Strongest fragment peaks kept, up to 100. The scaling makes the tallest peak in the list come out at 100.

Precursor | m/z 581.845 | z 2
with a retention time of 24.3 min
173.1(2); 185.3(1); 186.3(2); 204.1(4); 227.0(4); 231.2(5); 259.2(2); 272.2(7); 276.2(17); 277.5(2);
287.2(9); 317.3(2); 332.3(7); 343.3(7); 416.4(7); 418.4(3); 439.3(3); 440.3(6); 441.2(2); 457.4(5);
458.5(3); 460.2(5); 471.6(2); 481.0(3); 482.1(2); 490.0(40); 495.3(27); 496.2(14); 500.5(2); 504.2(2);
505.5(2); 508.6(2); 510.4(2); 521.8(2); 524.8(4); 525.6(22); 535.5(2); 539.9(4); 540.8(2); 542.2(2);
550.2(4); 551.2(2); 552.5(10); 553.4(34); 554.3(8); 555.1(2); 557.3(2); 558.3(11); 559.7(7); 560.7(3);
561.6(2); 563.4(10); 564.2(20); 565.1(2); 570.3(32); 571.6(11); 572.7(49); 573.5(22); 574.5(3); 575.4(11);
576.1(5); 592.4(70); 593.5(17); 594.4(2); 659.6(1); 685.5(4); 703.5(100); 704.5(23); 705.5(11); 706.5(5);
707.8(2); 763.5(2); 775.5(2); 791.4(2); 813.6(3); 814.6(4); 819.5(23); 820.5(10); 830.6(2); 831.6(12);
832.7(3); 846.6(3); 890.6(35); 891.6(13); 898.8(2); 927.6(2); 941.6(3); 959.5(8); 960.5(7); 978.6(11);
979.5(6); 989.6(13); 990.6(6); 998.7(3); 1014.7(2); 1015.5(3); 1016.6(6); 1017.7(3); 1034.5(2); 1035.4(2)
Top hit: IAFKPTSTIGK (very high, 99%)
Modified residues: none
Calculated mass: 1161.6758 Da
Explained intensity: 34%
Bonds covered: 8 of 10
Stretches of unproven order: P5-S7
Assigned peaks: y7+ 703.5, p-H2O++ 572.7, y9++ 490.0, y7+ iso1 704.5, y10++ 525.6, y8+ 831.6, y9+ 978.6, b9+ 959.5, b3+ 332.3, y9+ iso1 979.5, b10+ 1016.6, y7-H2O+ 685.5, y2+ 204.1, b10+ iso1 1017.7, b9-H2O+ 941.6, b8+ 846.6, y8-H2O+ 813.6, y8+ iso1 832.7, y4+ 418.4, b10-H2O+ 998.7

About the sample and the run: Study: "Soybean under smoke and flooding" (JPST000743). Conditions of this sample: organism: Glycine max. Proteins were proteolysed with trypsin. Instrument | LTQ Orbitrap. Fragment tolerance: 0.5 m/z.